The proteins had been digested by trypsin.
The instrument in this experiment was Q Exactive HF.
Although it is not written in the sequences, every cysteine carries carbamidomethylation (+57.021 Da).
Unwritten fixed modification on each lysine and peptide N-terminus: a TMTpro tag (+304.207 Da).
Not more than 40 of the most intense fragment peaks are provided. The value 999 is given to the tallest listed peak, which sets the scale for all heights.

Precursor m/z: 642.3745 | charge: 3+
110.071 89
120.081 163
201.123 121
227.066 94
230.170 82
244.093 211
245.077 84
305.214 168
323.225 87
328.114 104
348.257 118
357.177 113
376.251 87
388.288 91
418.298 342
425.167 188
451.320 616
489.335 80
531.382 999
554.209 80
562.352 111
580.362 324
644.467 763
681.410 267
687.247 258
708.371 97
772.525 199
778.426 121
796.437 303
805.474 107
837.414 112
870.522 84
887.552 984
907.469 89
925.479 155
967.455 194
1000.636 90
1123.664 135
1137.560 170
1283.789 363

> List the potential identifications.
LLIQDLEDTEK
Posterior probability: 99%
Other possibilities: none

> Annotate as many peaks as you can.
{"y1": 451.320, "y2": 580.362, "y3": 681.410, "y4": 796.437, "y5": 925.479, "b1": 418.298, "b2": 531.382, "b3": 644.467, "b4": 772.525, "b5": 887.552, "b6": 1000.636, "y2-H2O": 562.352, "y4-H2O": 778.426, "y5-H2O": 907.469, "b5-NH3": 870.522, "ED-H2O internal": 227.066, "QD internal": 244.093, "ED internal": 245.077, "IQD internal": 357.177, "tag ion": 305.214}

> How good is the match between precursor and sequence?
Computed m/z 642.3744, giving +0.1 ppm error.